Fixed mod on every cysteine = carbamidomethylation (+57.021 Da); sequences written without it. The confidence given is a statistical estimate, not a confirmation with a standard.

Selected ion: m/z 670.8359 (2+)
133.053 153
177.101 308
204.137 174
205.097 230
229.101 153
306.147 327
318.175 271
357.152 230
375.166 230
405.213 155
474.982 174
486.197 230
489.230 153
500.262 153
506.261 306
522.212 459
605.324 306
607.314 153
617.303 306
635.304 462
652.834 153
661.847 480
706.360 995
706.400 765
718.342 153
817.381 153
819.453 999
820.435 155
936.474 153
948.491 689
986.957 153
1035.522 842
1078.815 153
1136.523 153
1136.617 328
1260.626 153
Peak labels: {"a2": 177.10, "y2": 204.14, "b2": 205.10, "b3": 306.15, "y3": 318.18, "b4-H2O": 375.17, "y4": 405.21, "y5-NH3": 489.23, "y5": 506.26, "b5": 522.21, "y6": 605.32, "b6-H2O": 617.30, "b6": 635.30, "y7": 706.36, "b7-H2O": 718.34, "y8": 819.45, "b9": 936.47, "y9": 948.49, "y10": 1035.52}
Match: GFTSEITVTSNGK (0.99)
Calculated monoisotopic mass: 1339.6620 Da
Precursor error: -3.5 ppm
Matched intensity: 66%
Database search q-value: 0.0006
Protein match: Phosphocarrier protein HPr (ptsH, P0AA06)
Position in protein: 28-40
Species: Escherichia coli
Neutral mass: 1339.657 Da

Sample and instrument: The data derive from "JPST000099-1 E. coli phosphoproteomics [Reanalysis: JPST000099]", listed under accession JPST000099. The sample analysed here came from Escherichia coli. Conditions of this sample: extract: phosphopeptide enrichment. The protease used was trypsin. Acquired on TripleTOF 5600.